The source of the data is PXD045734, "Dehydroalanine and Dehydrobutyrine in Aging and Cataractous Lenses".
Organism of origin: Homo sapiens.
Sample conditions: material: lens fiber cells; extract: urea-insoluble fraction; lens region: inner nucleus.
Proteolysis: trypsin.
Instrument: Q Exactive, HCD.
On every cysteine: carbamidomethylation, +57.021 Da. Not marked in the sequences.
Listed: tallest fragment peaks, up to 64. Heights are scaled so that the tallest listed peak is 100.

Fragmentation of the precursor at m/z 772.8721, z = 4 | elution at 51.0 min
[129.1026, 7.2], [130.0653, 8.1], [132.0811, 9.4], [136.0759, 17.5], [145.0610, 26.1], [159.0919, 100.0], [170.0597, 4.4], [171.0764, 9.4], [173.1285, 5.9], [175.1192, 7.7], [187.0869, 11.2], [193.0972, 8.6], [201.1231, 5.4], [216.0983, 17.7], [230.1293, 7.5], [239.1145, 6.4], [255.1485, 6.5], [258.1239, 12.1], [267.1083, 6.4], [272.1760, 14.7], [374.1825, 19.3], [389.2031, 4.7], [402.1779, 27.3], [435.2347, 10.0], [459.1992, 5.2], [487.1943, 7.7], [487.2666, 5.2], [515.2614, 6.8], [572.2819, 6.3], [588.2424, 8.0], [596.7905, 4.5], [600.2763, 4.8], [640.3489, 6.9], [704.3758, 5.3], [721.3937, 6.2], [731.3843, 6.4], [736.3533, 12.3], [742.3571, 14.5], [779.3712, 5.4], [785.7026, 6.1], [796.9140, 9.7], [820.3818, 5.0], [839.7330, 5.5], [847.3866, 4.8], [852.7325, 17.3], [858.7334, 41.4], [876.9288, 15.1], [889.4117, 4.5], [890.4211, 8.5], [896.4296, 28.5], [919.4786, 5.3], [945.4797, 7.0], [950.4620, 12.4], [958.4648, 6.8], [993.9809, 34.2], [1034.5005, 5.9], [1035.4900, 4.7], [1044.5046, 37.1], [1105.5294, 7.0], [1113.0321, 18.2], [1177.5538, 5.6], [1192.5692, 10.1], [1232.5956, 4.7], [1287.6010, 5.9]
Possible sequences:
* SGAWIGYEHTSFCGQQFILERGEYPR (99%)
Modifications: only the fixed ones
Intensity explained: 71%
Backbone bonds with an ion: 17 of 25
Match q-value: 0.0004
From protein: Beta-crystallin A3 (CRYBA1, P05813)
Protein positions: 70-95
Species: Homo sapiens
Precursor neutral mass: 3087.459 Da
Peptide ends: one end was not made by the enzyme
Stretches of unproven order: S1-G2, G14-Q15, F17-E20, R21-E23, Y24-P25
Peaks accounted for:
[129.1026, 7.2] (unassigned), [130.0653, 8.1] (unassigned), [132.0811, 9.4] (unassigned), [136.0759, 17.5] (immonium Y), [145.0610, 26.1] (b2), [159.0919, 100.0] (immonium W), [170.0597, 4.4] (unassigned), [171.0764, 9.4] (unassigned), [173.1285, 5.9] (unassigned), [175.1192, 7.7] (y1), [187.0869, 11.2] (unassigned), [193.0972, 8.6] (unassigned), [201.1231, 5.4] (unassigned), [216.0983, 17.7] (b3), [230.1293, 7.5] (internal AW-28), [239.1145, 6.4] (internal HT), [255.1485, 6.5] (y2-17), [258.1239, 12.1] (internal AW), [267.1083, 6.4] (internal EH), [272.1760, 14.7] (unassigned), [374.1825, 19.3] (a4), [389.2031, 4.7] (y6(2+)), [402.1779, 27.3] (b4), [435.2347, 10.0] (y3), [459.1992, 5.2] (unassigned), [487.1943, 7.7] (internal GYEH), [487.2666, 5.2] (a5), [515.2614, 6.8] (b5), [572.2819, 6.3] (b6), [588.2424, 8.0] (unassigned), [596.7905, 4.5] (unassigned), [600.2763, 4.8] (unassigned), [640.3489, 6.9] (y10(2+)), [704.3758, 5.3] (y11(2+)), [721.3937, 6.2] (unassigned), [731.3843, 6.4] (unassigned), [736.3533, 12.3] (unassigned), [742.3571, 14.5] (y18(3+)), [779.3712, 5.4] (unassigned), [785.7026, 6.1] (unassigned), [796.9140, 9.7] (y13(2+)), [820.3818, 5.0] (unassigned), [839.7330, 5.5] (y20(3+)), [847.3866, 4.8] (unassigned), [852.7325, 17.3] (unassigned), [858.7334, 41.4] (y21(3+)), [876.9288, 15.1] (y14(2+)), [889.4117, 4.5] (y7-17), [890.4211, 8.5] (unassigned), [896.4296, 28.5] (y22(3+)), [919.4786, 5.3] (unassigned), [945.4797, 7.0] (unassigned), [950.4620, 12.4] (y15(2+)), [958.4648, 6.8] (unassigned), [993.9809, 34.2] (y16(2+)), [1034.5005, 5.9] (unassigned), [1035.4900, 4.7] (y17-18(2+)), [1044.5046, 37.1] (y17(2+)), [1105.5294, 7.0] (unassigned), [1113.0321, 18.2] (y18(2+)), [1177.5538, 5.6] (y19(2+)), [1192.5692, 10.1] (unassigned), [1232.5956, 4.7] (unassigned), [1287.6010, 5.9] (y21(2+))